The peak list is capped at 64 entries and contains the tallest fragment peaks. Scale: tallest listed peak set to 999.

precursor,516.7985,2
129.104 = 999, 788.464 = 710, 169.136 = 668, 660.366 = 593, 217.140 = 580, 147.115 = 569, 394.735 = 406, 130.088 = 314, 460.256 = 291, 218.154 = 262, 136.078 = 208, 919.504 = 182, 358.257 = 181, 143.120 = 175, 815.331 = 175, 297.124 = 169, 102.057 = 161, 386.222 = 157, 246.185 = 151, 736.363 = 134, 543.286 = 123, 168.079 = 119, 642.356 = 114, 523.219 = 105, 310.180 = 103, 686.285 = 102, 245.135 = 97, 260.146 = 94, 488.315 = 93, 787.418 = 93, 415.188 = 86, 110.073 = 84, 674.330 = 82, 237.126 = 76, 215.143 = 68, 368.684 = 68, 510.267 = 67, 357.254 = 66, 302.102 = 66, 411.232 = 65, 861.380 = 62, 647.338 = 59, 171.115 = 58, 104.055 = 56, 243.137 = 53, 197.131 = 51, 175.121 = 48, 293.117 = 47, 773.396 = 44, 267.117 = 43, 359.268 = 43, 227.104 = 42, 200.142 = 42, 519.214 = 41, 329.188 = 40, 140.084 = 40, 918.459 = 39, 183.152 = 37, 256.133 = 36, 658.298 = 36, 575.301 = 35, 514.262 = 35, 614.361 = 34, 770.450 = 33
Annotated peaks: 147.12 y1, 246.19 y2, 359.27 y3, 488.32 y4, 660.37 y6, 788.46 y7, 394.74 y7²⁺, 919.50 y8, 460.26 y8²⁺, 245.14 b2, 674.33 b6, 787.42 b7, 129.10 y1-H2O, 130.09 y1-NH3, 642.36 y6-H2O, 770.45 y7-H2O, 386.22 y7-NH3²⁺, 217.14 a2, 215.14 internal-EI-CO, 243.14 internal-EI, 260.15 internal-MK, 302.10 internal-GDE, 415.19 internal-GDEI, 102.06 immonium E, 104.06 immonium M
ID: LMKGDEIVK
Match probability: 0.99
Molecular formula: C45H81N11O14S
Matched intensity: 61%
Cleavages seen: 7 of 8
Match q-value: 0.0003
Taxon: Brochothrix thermosphacta
Residues the ladder does not order: G4-D5

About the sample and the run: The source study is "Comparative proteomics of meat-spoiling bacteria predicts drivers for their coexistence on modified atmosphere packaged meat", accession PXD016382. Enzyme: trypsin. Mass spectrometer: Q Exactive HF-X. Fragmentation method: HCD.